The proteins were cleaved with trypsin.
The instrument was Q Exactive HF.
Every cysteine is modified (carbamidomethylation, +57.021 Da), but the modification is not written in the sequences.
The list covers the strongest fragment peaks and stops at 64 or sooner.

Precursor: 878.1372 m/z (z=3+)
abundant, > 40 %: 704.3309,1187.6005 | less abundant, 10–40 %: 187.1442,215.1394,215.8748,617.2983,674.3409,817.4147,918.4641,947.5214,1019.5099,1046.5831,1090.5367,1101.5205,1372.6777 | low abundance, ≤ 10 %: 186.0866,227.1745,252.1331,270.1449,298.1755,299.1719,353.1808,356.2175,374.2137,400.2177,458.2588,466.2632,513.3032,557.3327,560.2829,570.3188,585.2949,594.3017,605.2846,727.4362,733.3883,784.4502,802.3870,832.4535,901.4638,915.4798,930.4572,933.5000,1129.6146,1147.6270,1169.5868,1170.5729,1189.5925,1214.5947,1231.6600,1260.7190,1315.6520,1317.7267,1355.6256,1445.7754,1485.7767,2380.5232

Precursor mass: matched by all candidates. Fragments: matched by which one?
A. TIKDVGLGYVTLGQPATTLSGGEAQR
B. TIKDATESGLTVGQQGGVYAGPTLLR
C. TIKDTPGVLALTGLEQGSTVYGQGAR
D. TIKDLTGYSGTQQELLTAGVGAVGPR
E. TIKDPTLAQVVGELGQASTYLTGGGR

Chosen: A (TIKDVGLGYVTLGQPATTLSGGEAQR). Matched b and y fragment ions: 25 for A, 5 for B, 2 for C, 2 for D and 2 for E.

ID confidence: 99%
Peak identities:
- y12, 1187.6005
- y7, 704.3309
- y10, 1019.5099
- y9, 918.4641
- y14, 1372.6777
- y6, 617.2983
- y8, 817.4147
- a2, 187.1442
- b2, 215.1394
- y11, 1090.5367
- b9, 947.5214
- b10, 1046.5831
- b8, 784.4502
- b14, 1445.7754
- y3, 374.2137
- b11-18, 1129.6146
- b11, 1147.6270
- y12^2, 594.3017
- y5, 560.2829
- y13, 1315.6520
- y12-18, 1169.5868
- int. KDVG, 400.2177
- b7, 727.4362
- b4, 458.2588
- y12-17, 1170.5729
- y12-18^2, 585.2949
- b5, 557.3327
- int. PAT, 270.1449
- y4^2, 252.1331
- b13, 1317.7267
- b12, 1260.7190
- y15, 1485.7767
- int. LGQ, 299.1719
- int. GQ, 186.0866
Further peaks fit a co-eluting peptide: ILEWLGNGAQPSDTVR (2+), giving b2 227.1745, b3 356.2175, y6 674.3409, y9 930.4572, y11 1101.5205